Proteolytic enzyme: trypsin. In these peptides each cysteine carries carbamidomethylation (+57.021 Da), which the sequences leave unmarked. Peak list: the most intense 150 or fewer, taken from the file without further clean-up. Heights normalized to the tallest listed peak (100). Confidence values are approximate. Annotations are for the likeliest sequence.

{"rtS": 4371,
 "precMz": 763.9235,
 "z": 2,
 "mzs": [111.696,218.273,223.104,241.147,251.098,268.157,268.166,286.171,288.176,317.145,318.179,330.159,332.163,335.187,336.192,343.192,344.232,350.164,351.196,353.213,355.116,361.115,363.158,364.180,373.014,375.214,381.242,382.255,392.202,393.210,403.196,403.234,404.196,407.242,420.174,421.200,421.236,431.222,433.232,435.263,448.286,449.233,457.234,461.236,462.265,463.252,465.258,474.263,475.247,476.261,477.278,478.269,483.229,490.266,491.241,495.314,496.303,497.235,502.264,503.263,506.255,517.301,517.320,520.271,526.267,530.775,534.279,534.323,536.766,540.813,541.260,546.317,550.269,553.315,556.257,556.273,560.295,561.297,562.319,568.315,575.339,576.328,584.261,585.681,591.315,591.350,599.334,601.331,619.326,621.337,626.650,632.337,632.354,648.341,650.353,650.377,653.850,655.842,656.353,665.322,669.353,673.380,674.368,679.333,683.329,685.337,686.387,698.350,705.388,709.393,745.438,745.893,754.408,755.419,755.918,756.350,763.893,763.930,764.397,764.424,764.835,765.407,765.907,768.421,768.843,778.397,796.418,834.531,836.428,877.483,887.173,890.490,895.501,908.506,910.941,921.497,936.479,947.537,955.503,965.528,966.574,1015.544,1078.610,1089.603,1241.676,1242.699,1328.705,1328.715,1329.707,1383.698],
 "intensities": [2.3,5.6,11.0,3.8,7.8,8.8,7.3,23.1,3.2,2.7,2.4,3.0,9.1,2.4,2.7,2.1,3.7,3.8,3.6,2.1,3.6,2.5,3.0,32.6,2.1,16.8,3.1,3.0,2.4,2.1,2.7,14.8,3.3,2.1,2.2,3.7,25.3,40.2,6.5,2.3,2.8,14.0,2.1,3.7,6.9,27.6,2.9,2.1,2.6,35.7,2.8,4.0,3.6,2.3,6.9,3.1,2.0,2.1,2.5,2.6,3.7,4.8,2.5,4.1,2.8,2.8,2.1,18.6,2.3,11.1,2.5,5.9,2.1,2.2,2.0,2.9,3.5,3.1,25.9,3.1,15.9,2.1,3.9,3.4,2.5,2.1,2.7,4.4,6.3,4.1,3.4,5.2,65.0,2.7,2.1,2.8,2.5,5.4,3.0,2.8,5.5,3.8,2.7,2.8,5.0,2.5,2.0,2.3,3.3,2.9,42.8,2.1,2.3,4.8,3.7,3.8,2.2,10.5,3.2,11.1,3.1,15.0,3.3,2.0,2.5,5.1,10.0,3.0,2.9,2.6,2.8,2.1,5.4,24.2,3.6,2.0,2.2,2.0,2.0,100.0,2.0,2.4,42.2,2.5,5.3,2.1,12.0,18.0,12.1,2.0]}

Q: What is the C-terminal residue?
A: Lysine, i.e. K.

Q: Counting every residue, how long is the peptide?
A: Number of residues: 14.

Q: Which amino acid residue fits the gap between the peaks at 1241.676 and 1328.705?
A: The residue mass of serine (S) is 87.032, which matches the gap of 87.029.

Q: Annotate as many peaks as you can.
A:
  476.26 y4
  575.34 y5
  632.35 y6
  745.44 y7
  908.51 y8
  965.53 y9
  1078.61 y10
  1241.68 y11
  621.34 y11^2
  1328.71 y12
  286.17 b3
  449.23 b4
  562.32 b5
  895.50 b8
  890.49 y8-18
  474.26 y9-18^2
  655.84 y12-18^2
  656.35 y12-17^2
  705.39 y13-18^2
  268.17 b3-18
  431.22 b4-18
  601.33 b6-18
  877.48 b8-18
  534.32 a5
  755.42 p-17^2
  463.25 VSYL internal
  497.24 YLGY internal
  755.92 p-17^2 M+1
  1329.71 y12 M+1

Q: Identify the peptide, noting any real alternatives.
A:
* VVSYLGYLGVTLDK (prob. 99%)

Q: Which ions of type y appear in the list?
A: y4, y5, y6, y7, y8, y9, y10, y11 and y12.

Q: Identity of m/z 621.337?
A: It is y11^2 at m/z 621.337: the last 11 residues (YLGYLGVTLDK), charge 2+.